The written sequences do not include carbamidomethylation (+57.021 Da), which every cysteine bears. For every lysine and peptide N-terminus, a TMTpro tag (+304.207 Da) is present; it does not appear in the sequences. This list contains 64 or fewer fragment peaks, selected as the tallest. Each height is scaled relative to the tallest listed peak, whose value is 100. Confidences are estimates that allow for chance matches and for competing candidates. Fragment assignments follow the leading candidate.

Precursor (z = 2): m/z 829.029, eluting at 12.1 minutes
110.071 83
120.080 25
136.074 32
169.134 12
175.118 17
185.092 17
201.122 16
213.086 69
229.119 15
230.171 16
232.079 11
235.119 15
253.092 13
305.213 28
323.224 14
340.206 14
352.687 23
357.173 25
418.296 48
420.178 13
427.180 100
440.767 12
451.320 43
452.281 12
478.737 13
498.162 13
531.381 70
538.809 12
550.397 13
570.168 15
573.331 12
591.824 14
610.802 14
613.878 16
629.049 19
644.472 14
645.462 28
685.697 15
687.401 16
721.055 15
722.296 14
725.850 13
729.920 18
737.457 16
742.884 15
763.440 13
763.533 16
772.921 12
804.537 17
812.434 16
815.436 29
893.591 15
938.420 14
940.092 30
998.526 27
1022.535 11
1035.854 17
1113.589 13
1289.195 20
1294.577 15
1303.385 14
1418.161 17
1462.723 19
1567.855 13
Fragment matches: 451.320 = y1 +K; 550.397 = y2 +V; 418.296 = b1 +L; 531.381 = b2 +I; 644.472 = b3 +I; 120.080 = imm. F; 305.213 = whole tag
Top candidate: LIIFTQSVK
Confidence: probable
Calculated monoisotopic mass: 1656.0471 Da
Intensity explained: 18%
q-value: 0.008
Taxon: Homo sapiens
Observed mass: 1656.043 Da

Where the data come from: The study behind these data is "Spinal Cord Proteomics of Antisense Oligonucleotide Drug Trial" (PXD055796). Species: Homo sapiens. The sample: run type: fraction series; material: spinal cord tissue; extract: high-pH reversed-phase peptide fraction; fraction: 55. enzyme=trypsin. Instrument and fragmentation method: Orbitrap Astral, HCD.